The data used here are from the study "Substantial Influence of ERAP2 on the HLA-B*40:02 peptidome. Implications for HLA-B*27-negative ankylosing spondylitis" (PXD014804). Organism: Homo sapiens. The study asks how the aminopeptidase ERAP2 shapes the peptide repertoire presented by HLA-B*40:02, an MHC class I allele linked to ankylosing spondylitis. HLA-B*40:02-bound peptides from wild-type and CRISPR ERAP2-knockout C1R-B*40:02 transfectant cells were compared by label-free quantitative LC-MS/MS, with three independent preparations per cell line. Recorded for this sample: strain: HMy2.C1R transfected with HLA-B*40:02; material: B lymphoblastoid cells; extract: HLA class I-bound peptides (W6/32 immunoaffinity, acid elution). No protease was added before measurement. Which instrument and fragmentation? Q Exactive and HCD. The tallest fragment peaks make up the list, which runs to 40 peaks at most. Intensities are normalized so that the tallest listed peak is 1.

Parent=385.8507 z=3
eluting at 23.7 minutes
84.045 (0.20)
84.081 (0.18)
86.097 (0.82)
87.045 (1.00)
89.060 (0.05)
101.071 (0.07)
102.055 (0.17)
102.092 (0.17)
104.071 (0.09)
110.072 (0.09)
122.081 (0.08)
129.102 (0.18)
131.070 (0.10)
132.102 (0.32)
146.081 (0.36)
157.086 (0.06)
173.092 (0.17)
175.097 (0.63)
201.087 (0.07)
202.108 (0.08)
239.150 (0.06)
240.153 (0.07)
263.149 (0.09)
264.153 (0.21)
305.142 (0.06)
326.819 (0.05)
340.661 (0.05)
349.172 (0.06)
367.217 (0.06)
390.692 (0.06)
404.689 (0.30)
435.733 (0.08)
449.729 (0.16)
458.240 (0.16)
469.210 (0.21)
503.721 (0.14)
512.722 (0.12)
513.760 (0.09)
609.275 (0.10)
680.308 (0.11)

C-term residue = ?
That is leucine or isoleucine (L/I).

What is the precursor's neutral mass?
The expression (m/z − 1.00728) × 3 evaluates to 1154.530 Da.

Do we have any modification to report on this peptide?
No, nothing to report.

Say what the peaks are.
ion	m/z
y1	132.102
b2	201.087
b5	609.275
b5(2+)	305.142
b6	680.308
b6(2+)	340.661
b7(2+)	404.689
b8(2+)	469.210
b9(2+)	512.722
b9-H2O(2+)	503.721
a2	173.092
E-H2O immonium	84.045
L/I immonium	86.097
Q immonium	101.071
E immonium	102.055
H immonium	110.072

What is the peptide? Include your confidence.
AERDHAQESL, probability 0.99

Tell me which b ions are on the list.
b2, b5, b6, b7, b8 and b9.

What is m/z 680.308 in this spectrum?
m/z 680.308 corresponds to b6, i.e. the first 6 residues (AERDHA), charge 1+.

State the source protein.
DNA-dependent metalloprotease SPRTN (SPRTN, Q9H040), residues 20 to 29.